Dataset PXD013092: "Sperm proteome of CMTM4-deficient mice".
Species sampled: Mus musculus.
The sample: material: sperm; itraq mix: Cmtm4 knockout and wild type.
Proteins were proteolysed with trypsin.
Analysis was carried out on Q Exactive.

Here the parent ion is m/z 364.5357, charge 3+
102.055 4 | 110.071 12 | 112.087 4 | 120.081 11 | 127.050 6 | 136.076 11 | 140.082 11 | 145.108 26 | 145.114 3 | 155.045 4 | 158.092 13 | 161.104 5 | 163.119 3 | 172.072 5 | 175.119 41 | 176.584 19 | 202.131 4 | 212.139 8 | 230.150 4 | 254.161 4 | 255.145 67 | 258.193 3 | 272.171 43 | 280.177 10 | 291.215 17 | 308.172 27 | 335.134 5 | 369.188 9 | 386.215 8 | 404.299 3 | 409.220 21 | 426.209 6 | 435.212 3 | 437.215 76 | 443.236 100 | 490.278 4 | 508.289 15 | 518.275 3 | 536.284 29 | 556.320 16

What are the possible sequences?
  [iTRAQ4plex]-YEVLGNPR, very high, 99%

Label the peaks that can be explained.
175.12: y1
272.17: y2
386.22: y3
443.24: y4
556.32: y5
308.17: b1
437.22: b2
536.28: b3
158.09: y1-NH3
254.16: y2-H2O
255.15: y2-NH3
369.19: y3-NH3
426.21: y4-NH3
518.28: b3-H2O
280.18: a1
409.22: a2
508.29: a3
172.07: int GN
102.06: immonium E
112.09: immonium R-NH3
136.08: immonium Y
145.11: tag ion

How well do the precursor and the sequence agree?
The error is -3.7 ppm relative to the theoretical m/z of 364.5370.